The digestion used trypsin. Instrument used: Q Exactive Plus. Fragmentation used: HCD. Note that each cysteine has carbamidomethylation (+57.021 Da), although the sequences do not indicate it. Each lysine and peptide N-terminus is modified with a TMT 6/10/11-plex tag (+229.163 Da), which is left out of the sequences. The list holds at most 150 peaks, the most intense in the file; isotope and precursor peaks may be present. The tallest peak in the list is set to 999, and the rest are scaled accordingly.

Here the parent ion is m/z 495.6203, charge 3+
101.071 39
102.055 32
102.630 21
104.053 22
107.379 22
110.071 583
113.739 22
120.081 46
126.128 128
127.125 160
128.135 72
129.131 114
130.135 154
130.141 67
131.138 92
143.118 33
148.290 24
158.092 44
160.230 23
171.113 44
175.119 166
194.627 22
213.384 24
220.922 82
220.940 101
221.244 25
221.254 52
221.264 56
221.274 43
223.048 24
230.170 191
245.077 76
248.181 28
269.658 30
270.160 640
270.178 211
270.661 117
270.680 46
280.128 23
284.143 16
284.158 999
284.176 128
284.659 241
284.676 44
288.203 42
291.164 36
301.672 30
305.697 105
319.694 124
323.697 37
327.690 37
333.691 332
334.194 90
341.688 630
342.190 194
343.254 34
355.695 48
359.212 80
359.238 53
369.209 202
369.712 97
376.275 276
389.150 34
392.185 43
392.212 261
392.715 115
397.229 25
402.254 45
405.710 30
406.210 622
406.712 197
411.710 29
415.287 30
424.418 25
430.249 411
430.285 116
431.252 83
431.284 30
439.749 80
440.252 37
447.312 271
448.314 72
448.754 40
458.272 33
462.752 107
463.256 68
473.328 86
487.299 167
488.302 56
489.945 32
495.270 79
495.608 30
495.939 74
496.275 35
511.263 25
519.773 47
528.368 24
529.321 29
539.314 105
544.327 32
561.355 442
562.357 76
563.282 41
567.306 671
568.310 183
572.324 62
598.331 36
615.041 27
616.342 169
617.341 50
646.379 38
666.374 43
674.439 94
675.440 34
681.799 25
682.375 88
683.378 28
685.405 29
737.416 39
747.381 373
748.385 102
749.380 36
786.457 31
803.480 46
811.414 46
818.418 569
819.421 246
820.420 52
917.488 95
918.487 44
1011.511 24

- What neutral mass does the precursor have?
  1483.839 Da, which is the difference m/z − 1.00728 multiplied by 3.

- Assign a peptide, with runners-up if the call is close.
  LSHDELNAK
Confidence in the match: almost certain
Could also be: none

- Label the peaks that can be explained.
  341.688 b(4) 2+, 406.210 b(5) 2+, 110.071 immonium H, 561.355 y(3), 376.275 y(1), 447.312 y(2), 406.712 b(5) 2+ isotope, 342.190 b(4) 2+ isotope, 230.170 tag ion, 127.125 reporter, 130.135 reporter, 126.128 reporter, 284.176 b(3) 2+, 430.285 b(2), 129.131 reporter, 462.752 b(6) 2+, 674.439 y(4), 131.138 reporter, 682.375 b(4), 562.357 y(3) isotope, 448.314 y(2) isotope, 128.135 reporter, 463.256 b(6) 2+ isotope, 130.141 reporter, 519.773 b(7) 2+, 803.480 y(5), 811.414 b(5), 284.676 b(3) 2+ isotope, 675.440 y(4) isotope, 343.254 b(1), 102.055 immonium E, 544.327 y(3)-NH3, 489.945 precursor-NH3 3+, 786.457 y(5)-NH3, 431.284 b(2) isotope, 683.378 b(4) isotope, 511.263 b(7)-NH3 2+
Likely co-fragmented peptide: EAHVAMEQALR (3+), giving 175.119 y(1), 288.203 y(2), 359.238 y(3), 430.249 b(2), 487.299 y(4), 567.306 b(3), 616.342 y(5), 666.374 b(4), 737.416 b(5), 747.381 y(6), 818.418 y(7), 917.488 y(8)